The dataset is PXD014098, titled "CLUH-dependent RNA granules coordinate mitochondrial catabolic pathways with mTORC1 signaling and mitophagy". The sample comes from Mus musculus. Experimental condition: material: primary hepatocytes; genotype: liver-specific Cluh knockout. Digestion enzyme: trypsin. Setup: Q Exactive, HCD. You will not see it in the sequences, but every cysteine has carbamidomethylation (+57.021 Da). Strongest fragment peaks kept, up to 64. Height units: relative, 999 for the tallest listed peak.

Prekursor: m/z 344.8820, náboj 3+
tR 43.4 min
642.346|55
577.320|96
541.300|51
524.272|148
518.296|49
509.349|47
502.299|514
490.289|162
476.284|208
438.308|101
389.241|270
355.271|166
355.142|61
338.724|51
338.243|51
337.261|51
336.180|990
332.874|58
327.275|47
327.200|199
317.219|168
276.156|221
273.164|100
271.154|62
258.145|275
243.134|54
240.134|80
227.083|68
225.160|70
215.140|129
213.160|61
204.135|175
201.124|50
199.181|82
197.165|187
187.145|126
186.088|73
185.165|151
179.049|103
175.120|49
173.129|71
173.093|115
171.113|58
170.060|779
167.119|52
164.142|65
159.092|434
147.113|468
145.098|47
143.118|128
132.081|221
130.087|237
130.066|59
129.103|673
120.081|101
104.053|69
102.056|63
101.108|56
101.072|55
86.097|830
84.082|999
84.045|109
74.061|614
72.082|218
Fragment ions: 84.082 -> imm K-NH3, 86.097 -> imm L/I, 129.103 -> y1-H2O, 74.061 -> y1(2+), 147.113 -> y1, 258.145 -> y2-H2O, 389.241 -> y3, 130.087 -> y1-NH3, 276.156 -> y2, 355.271 -> b3, 490.289 -> y4, 84.045 -> imm E-H2O, 438.308 -> b4-H2O, 577.320 -> y5, 225.160 -> b2-NH3, 102.056 -> imm E, 101.108 -> a1, 338.243 -> b3-NH3, 337.261 -> b3-H2O, 327.275 -> a3
Suggested sequence: KIITSTLEK
Confidence: 99%
Elemental formula: C46H85N11O15
Calculated mass: 1031.6227 Da
Protein match: Peroxisomal bifunctional enzyme (Ehhadh, Q9DBM2)
Organism: Mus musculus